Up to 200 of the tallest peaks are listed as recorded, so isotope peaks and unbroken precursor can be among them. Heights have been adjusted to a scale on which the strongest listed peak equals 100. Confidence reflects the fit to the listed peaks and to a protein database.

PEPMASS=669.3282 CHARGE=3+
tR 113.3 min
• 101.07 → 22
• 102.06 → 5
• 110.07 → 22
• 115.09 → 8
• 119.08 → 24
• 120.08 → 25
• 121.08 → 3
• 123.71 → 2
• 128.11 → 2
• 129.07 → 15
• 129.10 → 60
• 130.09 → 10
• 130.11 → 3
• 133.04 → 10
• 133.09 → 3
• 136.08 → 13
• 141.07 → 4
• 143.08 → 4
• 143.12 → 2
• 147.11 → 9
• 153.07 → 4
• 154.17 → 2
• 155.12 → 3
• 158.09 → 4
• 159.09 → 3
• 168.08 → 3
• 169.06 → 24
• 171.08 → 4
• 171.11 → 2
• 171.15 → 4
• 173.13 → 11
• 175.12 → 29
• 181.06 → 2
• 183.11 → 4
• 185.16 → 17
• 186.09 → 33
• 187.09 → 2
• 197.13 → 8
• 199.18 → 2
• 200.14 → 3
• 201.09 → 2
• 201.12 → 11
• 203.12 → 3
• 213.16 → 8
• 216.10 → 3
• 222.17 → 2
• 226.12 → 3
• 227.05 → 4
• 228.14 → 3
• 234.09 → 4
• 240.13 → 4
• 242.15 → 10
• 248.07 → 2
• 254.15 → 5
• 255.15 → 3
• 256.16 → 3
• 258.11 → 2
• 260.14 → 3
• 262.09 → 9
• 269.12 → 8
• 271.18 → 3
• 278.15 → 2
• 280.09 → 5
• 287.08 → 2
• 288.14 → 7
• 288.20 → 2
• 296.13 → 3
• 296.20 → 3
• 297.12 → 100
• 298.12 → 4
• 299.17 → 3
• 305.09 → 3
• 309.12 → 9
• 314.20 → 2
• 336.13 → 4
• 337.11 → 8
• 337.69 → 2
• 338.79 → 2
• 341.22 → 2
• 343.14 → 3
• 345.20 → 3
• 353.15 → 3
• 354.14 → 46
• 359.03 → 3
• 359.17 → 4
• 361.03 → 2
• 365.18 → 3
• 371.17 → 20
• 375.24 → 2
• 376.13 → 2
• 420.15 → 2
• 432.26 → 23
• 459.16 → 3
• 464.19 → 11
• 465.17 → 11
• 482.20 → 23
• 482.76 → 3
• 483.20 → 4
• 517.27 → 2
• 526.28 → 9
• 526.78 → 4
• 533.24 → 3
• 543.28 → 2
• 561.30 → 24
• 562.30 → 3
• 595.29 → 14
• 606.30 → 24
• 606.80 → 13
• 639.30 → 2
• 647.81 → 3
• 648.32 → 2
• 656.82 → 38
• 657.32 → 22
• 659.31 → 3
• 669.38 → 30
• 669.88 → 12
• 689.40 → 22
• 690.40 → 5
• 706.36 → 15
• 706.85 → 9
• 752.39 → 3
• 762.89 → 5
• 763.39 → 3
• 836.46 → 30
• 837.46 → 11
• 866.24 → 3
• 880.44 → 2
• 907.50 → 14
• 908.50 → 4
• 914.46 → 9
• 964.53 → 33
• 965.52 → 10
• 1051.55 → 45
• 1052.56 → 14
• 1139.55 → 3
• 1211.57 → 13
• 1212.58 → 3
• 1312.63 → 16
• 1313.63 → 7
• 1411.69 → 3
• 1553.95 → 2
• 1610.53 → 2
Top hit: [Gln->pyro-Glu]-QGQGQLVTC[Carbamidomethyl]SGAFKEGSLR
Certainty: 99%
Other candidates: -
Elemental formula: C84H136N26O29S
Calculated mass: 2004.9687 Da
Precursor mass error: -3.0 ppm
Share of listed intensity explained: 72%
From protein: DNA damage-binding protein 1 (DDB1, Q16531)
Residues: 370-388
Observed mass: 2004.963 Da
Order taken from the database: Q1-G2
Assignments: 297.12 is b3; 354.14 is b4; 1051.55 is y10; 656.82 is y12^2+; 964.53 is y9; 186.09 is int. GQ; 836.46 is y7; 175.12 is y1; 120.08 is Imm-F; 561.30 is y5; 606.30 is y11^2+; 169.06 is b2; 432.26 is y4; 482.20 is b5; 101.07 is Imm-Q; 689.40 is y6; 657.32 is y12^2+ isotope; 371.17 is int. GQGQ; 185.16 is int. LV-CO; 1312.63 is y12; 129.07 is int. GA; 706.36 is y13^2+; 907.50 is y8; 1052.56 is y10 isotope; 595.29 is b6; 606.80 is y11^2+ isotope; 1211.57 is y11; 464.19 is b5-H2O; 837.46 is y7 isotope; 173.13 is int. VT-CO; 465.17 is b5-NH3; 201.12 is int. VT; 133.04 is Imm-C(cam); 242.15 is int. QL; 526.28 is y10^2+; 706.85 is y13^2+ isotope; 262.09 is int. TC[Carbamidomethyl]; 337.11 is b4-NH3; 213.16 is int. LV; 269.12 is a3; 1313.63 is y12 isotope; 280.09 is b3-NH3; 102.06 is Imm-E; 690.40 is y6 isotope; 762.89 is y14^2+; 336.13 is b4-H2O; 298.12 is b3 isotope; 234.09 is int. TC[Carbamidomethyl]-CO; 526.78 is y10^2+ isotope; 141.07 is a2; 158.09 is y1-NH3; 908.50 is y8 isotope; 183.11 is int. VT-H2O; 483.20 is b5 isotope; 305.09 is int. C[Carbamidomethyl]SG; 345.20 is y6^2+; 299.17 is int. GQL; 1212.58 is y11 isotope; 1411.69 is y13; 482.76 is y9^2+; 296.20 is int. LVT-H2O; 562.30 is y5 isotope; 216.10 is int. SGA; 271.18 is y2-NH3; 647.81 is y12-H2O^2+; 121.08 is Imm-F isotope; 314.20 is int. LVT; 376.13 is int. C[Carbamidomethyl]SGA; 288.20 is y2; 187.09 is int. GQ isotope; 287.08 is int. C[Carbamidomethyl]SG-H2O; 248.07 is int. C[Carbamidomethyl]S; 341.22 is int. QLV; 375.24 is y3; 648.32 is y12-H2O^2+ isotope

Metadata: This sample is of Homo sapiens origin. Experimental condition: material: peripheral blood mononuclear cells; treatment: untreated control; extract: cytoplasmic proteins; method: LC-MS/MS, Q Exactive. Proteins were subjected to digestion with trypsin. Fragment ions were generated by HCD.